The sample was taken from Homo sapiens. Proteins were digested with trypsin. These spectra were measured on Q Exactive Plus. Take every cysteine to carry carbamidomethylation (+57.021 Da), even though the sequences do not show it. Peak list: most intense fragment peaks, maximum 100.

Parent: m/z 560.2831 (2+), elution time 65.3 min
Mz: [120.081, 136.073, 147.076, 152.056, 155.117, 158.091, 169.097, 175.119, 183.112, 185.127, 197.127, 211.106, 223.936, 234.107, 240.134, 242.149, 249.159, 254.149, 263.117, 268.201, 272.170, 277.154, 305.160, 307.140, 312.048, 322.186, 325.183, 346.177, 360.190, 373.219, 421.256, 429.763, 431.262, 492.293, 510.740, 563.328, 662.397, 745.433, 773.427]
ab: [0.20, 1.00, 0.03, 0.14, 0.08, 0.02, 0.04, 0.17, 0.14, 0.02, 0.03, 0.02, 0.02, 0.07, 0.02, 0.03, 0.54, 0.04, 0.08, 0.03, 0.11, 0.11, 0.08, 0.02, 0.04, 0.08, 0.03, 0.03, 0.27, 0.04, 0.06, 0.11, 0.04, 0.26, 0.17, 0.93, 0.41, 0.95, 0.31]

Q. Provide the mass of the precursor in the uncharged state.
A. 1118.552 Da. Working: subtract the proton mass 1.00728 from the m/z, then multiply by 2.

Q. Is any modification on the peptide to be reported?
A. Yep: phosphorylation on T3.

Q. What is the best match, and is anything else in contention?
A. YLT[Phospho]VAAVFR 0.99

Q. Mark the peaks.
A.
175.119,y1
322.186,y2
421.256,y3
492.293,y4
563.328,y5
662.397,y6
277.154,b2
158.091,y1-17
305.160,y2-17
745.433,y7-98
373.219,y7-98^2+
429.763,y8-98^2+
360.190,b3-98
249.159,a2
242.149,int VAA
120.081,immonium F
136.073,immonium Y

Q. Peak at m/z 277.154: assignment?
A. That's b2 at m/z 277.154, in other words the first 2 residues (YL), charge 1+.